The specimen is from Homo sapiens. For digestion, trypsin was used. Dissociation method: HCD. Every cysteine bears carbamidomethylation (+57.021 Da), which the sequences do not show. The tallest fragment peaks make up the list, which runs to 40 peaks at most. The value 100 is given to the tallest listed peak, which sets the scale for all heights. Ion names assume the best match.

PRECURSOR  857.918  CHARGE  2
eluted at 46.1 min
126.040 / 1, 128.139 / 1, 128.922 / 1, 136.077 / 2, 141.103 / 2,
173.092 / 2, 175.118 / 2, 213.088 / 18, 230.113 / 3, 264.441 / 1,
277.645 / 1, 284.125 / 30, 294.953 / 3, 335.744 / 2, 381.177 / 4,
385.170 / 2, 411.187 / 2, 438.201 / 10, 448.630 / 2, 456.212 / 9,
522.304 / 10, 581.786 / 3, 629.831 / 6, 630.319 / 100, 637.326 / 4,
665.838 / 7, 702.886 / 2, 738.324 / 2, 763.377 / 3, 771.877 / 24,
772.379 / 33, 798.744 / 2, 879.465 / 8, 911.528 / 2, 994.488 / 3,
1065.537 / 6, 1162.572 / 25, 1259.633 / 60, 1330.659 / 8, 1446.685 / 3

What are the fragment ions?
173.09: b(2), 175.12: y(1), 213.09: internal PD, 284.13: internal PDA, 381.18: internal PDAP, 385.17: b(4), 438.20: b(5)-H2O, 456.21: b(5), 522.30: y(4), 581.79: y(10) 2+, 630.32: y(11) 2+, 637.33: y(5), 665.84: y(12) 2+, 763.38: y(14)-NH3 2+, 771.88: y(14) 2+, 772.38: y(14) 2+ M+1, 879.47: y(7), 994.49: y(8), 1065.54: y(9), 1162.57: y(10), 1259.63: y(11), 1330.66: y(12)

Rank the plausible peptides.
ATPDAPPADLQ[+0.9840]DFLSR (prob. 99%)

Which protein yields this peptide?
DnaJ homolog subfamily C member 14 (DNAJC14, Q6Y2X3), residues 634 to 649.

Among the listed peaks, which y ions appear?
y1, y4, y5, y7, y8, y9, y10, y11, y12 and y14.

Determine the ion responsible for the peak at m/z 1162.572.
The ion observed at m/z 1162.572 is y(10). It represents the last 10 residues (PADLQDFLSR), charge 1+.